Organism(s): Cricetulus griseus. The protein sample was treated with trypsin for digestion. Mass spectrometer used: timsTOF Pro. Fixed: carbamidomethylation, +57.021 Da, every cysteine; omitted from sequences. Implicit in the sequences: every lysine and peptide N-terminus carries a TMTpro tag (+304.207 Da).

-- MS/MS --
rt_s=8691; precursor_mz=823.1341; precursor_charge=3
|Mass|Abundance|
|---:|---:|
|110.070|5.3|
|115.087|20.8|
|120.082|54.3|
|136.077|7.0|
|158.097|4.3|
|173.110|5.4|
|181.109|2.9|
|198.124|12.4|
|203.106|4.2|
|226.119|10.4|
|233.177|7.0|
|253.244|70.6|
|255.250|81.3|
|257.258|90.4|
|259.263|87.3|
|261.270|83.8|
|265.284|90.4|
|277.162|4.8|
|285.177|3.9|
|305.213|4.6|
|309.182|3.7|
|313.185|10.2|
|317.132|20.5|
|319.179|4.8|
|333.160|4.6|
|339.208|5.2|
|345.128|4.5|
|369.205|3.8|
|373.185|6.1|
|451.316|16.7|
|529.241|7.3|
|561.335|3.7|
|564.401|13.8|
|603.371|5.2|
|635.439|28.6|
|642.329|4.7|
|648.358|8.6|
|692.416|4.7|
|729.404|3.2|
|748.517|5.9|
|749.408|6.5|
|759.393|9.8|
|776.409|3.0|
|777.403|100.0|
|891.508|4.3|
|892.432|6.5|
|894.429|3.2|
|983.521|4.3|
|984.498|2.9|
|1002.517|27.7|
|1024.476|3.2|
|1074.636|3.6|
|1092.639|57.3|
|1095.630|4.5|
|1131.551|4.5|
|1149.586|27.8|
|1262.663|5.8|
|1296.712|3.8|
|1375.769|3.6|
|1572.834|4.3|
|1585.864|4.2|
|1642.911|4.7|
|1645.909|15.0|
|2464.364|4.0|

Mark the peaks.
451.316 (y1+ +K), 564.401 (y2+ +I), 635.439 (y3+ +A), 748.517 (y4+ +I), 1092.639 (y7+ +PSC), 603.371 (y8++ +I), 648.358 (b4+), 777.403 (b5+ +E), 1002.517 (b7+ +PQ), 1149.586 (b8+ +F), 1262.663 (b9+ +I), 1375.769 (b10+ +I), 1074.636 (y7-H2O+), 759.393 (b5-H2O+), 984.498 (b7-H2O+), 749.408 (a5+), 373.185 (int PQF), 529.241 (int PSCIA), 642.329 (int PSCIAI), 120.082 (imm(F)), 305.213 (tag ion)

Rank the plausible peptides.
AGNTEPQFIIPSCIAIK [99%]

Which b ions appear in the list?
b4, b5, b7, b8, b9 and b10.